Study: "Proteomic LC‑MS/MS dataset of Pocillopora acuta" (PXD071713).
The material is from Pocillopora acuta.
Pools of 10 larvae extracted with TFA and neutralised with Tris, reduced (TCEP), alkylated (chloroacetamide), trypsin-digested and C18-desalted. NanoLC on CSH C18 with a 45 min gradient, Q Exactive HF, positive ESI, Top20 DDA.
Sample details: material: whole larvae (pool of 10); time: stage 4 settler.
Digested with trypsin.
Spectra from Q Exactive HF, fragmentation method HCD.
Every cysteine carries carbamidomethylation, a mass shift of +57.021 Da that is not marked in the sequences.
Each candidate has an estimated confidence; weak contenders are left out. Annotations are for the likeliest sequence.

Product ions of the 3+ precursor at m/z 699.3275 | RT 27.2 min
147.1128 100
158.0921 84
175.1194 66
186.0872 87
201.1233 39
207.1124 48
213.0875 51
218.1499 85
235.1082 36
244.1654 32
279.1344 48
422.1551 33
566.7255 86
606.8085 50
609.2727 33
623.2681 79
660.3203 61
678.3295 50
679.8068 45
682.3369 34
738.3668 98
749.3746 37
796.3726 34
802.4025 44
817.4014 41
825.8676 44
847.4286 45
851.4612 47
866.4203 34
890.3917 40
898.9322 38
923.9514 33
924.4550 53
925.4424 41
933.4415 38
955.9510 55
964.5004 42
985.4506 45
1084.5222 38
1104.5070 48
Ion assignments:
147.1128 → y1+
218.1499 → y2+
738.3668 → y6+
851.4612 → y7+
955.9510 → y15++
186.0872 → b2+
566.7255 → b9++
623.2681 → b10++
679.8068 → b11++
825.8676 → b13++
890.3917 → b14++
201.1233 → y2-NH3+
923.9514 → y15-CH4SO++
158.0921 → a2+
422.1551 → YEE internal
924.4550 → y15-CH4SO++ iso1
Ranked matches:
  NADFDRHEM(+15.99)IIYEEVAK [0.99]
Monoisotopic mass: 2094.9681 Da | Intensity explained: 49% | Bonds covered: 8 of 16 | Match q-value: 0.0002 | Observed mass: 2094.961 Da | Residues the ladder does not order: N1-A2, D3-M9, Y12-E13